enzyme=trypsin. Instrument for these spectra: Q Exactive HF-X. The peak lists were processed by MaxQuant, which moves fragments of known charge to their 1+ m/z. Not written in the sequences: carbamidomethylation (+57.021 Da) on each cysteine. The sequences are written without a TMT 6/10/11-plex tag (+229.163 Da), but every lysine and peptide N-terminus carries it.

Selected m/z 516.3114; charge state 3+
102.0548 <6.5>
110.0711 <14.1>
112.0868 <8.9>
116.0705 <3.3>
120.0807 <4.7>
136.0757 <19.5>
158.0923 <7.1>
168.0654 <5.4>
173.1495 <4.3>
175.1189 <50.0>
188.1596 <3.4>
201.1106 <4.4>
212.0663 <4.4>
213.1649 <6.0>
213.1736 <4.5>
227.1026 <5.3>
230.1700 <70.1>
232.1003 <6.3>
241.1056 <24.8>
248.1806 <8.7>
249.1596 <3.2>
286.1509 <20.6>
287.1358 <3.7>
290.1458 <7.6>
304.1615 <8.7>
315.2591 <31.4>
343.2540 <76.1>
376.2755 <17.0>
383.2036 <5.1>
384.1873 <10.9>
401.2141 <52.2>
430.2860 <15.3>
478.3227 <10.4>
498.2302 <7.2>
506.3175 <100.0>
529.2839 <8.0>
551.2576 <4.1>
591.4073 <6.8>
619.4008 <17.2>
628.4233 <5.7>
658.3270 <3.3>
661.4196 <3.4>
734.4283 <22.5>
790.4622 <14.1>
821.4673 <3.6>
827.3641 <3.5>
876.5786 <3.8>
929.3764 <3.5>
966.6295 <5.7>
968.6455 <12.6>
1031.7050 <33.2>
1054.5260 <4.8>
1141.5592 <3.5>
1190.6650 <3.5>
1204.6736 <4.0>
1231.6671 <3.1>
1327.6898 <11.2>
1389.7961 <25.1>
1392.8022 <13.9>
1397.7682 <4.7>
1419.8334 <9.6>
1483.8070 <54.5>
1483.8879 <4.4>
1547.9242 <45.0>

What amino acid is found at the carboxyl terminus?
K, that is, lysine.

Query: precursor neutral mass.
1545.912 Da. Working: subtract the proton mass 1.00728 from the m/z, then multiply by 3.

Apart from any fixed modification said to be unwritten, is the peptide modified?
Nope.

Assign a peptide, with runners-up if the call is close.
LTALEEREK
Certainty: very high

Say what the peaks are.
343.2540 b1, 230.1700 intact tag, 315.2591 a1, 376.2755 y1, 790.4622 y4, 112.0868 Imm-R-NH3, 102.0548 Imm-E, 628.4233 b4, 1204.6736 y8, 661.4196 y3

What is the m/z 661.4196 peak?
m/z 661.4196, ion y3, the last 3 residues (REK), charge 1+.